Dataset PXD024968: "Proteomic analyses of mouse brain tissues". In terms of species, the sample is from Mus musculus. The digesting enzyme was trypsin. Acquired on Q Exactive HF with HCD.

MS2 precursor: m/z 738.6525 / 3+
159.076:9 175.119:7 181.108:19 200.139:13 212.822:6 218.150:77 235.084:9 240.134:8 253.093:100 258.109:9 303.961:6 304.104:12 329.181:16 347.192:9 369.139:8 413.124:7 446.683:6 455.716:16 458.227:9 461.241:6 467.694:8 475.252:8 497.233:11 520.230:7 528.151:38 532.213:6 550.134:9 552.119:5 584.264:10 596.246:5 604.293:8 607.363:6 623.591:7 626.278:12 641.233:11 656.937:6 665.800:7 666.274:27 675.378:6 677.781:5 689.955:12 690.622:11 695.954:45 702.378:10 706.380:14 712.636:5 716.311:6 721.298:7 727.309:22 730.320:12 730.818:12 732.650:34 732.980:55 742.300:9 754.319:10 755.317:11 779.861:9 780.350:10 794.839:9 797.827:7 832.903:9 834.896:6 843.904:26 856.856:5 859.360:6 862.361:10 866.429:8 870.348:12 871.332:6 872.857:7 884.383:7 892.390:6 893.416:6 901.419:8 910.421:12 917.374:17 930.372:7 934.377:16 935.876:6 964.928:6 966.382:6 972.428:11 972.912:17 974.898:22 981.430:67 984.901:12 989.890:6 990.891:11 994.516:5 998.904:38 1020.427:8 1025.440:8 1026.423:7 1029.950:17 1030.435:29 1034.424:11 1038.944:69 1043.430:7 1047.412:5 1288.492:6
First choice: HDC[Carbamidomethyl]DLLREQYEEEQEAK with a sodium ion in place of a proton (+21.982 Da) (unlocalised) 90%
Observed mass: 2212.936 Da
Annotation: 200.139 -> y2-H2O | 218.150 -> y2 | 235.084 -> b2-H2O | 253.093 -> b2 | 258.109 -> internal EQ | 329.181 -> y3-H2O | 347.192 -> y3 | 413.124 -> b3 | 455.716 -> b7²⁺ | 458.227 -> y4-NH3 | 475.252 -> y4 | 520.230 -> b8²⁺ | 528.151 -> b4 | 584.264 -> b9²⁺ | 626.278 -> y5 | 641.233 -> b5 | 665.800 -> b10²⁺ | 730.320 -> b11²⁺ | 730.818 -> y11²⁺ | 732.650 -> precursor-H2O³⁺ | 732.980 -> precursor-NH3³⁺ | 754.319 -> b6 | 755.317 -> y6 | 794.839 -> b12²⁺ | 834.896 -> y13-H2O²⁺ | 843.904 -> y13²⁺ | 870.348 -> b13²⁺ | 901.419 -> y14²⁺ | 910.421 -> b7 | 934.377 -> b14²⁺ | 972.428 -> y15-H2O²⁺ | 972.912 -> y15-NH3²⁺ | 981.430 -> y15²⁺ | 989.890 -> b15-H2O²⁺ | 998.904 -> b15²⁺ | 1029.950 -> y16-H2O²⁺ | 1030.435 -> y16-NH3²⁺ | 1034.424 -> b16²⁺ | 1038.944 -> y16²⁺ | 1047.412 -> y8